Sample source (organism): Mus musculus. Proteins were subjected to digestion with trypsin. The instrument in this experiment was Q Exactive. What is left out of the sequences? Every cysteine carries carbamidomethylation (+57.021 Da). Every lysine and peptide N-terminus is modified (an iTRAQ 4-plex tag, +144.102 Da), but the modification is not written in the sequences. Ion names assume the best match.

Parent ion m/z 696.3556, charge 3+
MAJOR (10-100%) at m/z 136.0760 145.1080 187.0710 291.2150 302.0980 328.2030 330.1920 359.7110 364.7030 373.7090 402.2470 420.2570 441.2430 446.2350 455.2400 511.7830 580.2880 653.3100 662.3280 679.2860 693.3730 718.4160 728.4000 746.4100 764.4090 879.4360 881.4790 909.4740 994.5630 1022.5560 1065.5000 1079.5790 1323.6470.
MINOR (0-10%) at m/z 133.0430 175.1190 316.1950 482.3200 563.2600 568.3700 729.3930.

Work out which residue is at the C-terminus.
Lysine, K.

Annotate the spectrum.
291.2150 -> y1 +K, 420.2570 -> y2 +E, 580.2880 -> y3 +C, 693.3730 -> y4 +L, 764.4090 -> y5 +A, 879.4360 -> y6 +N[+0.9840], 1065.5000 -> y8 +GE, 330.1920 -> b4²⁺, 746.4100 -> b5 +S, 373.7090 -> b5²⁺, 909.4740 -> b6 +Y, 455.2400 -> b6²⁺, 1022.5560 -> b7 +L, 511.7830 -> b7²⁺, 1079.5790 -> b8 +G, 1323.6470 -> b10 +EN[+0.9840], 662.3280 -> b10²⁺, 402.2470 -> y2-H2O, 563.2600 -> y3-NH3, 482.3200 -> b3-NH3, 728.4000 -> b5-H2O, 364.7030 -> b5-H2O²⁺, 446.2350 -> b6-H2O²⁺, 718.4160 -> a5, 881.4790 -> a6, 994.5630 -> a7, 187.0710 -> int(GE), 302.0980 -> int(GEN[+0.9840]), 133.0430 -> C(cam) immonium, 136.0760 -> Y immonium, 145.1080 -> intact tag

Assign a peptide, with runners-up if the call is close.
1) RVVCSYLGEN[+0.9840]ALCEK (almost certain, 99%)

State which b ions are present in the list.
b4, b5, b6, b7, b8 and b10.